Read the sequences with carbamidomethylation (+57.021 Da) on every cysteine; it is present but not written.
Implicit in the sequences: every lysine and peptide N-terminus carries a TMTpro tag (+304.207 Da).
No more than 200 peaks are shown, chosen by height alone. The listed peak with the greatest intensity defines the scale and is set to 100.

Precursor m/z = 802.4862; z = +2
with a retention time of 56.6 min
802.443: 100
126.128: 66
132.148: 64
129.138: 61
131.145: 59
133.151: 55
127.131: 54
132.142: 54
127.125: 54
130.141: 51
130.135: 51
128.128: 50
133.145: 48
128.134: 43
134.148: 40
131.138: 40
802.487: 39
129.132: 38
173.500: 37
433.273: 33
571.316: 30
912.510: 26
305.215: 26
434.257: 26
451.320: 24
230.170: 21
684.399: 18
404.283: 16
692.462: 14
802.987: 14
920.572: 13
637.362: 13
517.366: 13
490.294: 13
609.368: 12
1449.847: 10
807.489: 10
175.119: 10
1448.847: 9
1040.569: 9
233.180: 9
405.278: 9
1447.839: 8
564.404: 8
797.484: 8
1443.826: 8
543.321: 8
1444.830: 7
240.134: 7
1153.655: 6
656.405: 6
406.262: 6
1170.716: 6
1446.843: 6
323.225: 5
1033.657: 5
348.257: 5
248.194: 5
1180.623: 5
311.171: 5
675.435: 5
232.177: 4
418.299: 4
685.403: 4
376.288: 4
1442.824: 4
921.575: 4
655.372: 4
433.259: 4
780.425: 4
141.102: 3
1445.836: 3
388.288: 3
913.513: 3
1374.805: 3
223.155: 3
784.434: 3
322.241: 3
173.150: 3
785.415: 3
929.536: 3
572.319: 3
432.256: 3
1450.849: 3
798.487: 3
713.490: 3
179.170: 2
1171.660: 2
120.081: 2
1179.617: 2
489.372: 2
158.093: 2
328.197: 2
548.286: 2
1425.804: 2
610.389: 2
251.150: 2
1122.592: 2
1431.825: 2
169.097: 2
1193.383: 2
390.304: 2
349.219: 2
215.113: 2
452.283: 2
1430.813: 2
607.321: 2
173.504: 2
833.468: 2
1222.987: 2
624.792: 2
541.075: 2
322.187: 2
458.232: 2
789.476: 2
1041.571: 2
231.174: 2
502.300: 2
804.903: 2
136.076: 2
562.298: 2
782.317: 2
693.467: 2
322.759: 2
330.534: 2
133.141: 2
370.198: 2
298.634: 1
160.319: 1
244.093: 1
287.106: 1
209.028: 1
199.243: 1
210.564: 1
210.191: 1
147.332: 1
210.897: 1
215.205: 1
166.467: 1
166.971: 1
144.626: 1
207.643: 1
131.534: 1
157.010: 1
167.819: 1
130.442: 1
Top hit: EHILDQLK (99%)
PTMs: only the fixed ones
Formula: C60[13C]14H124N14[15N]4O20
Calculated mass: 1602.9590 Da
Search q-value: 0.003
Protein: Vacuolar protein sorting 13 homolog C (Vps13c, A0A8I5ZMR7)
Organism: Rattus norvegicus
Observed mass: 1602.958 Da
Order not shown by the fragments: none
Fragment ions: 126.128 (reporter) | 132.148 (reporter) | 129.138 (reporter) | 131.145 (reporter) | 133.151 (reporter) | 127.131 (reporter) | 132.142 (reporter) | 127.125 (reporter) | 130.141 (reporter) | 130.135 (reporter) | 128.128 (reporter) | 133.145 (reporter) | 128.134 (reporter) | 134.148 (reporter) | 131.138 (reporter) | 802.487 (p 2+) | 129.132 (reporter) | 571.316 (b_2) | 912.510 (b_5) | 305.215 (cleaved tag) | 434.257 (b_1) | 451.320 (y_1) | 684.399 (b_3) | 692.462 (y_3) | 802.987 (p 2+ M+1) | 920.572 (y_5) | 807.489 (y_4) | 1040.569 (b_6) | 564.404 (y_2) | 797.484 (b_4) | 543.321 (a_2) | 1153.655 (b_7) | 656.405 (a_3) | 406.262 (a_1) | 1170.716 (y_7) | 1033.657 (y_6) | 675.435 (y_3-NH3) | 685.403 (b_3 M+1) | 921.575 (y_5 M+1) | 913.513 (b_5 M+1) | 572.319 (b_2 M+1) | 798.487 (b_4 M+1) | 789.476 (y_4-H2O) | 1041.571 (b_6 M+1) | 693.467 (y_3 M+1) | 133.141 (reporter)

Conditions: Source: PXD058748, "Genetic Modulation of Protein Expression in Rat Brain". Source species: Rattus norvegicus. The sample: material: whole brain. Protease for the digest: trypsin. Spectra were acquired by HCD fragmentation; the instrument was Orbitrap Fusion.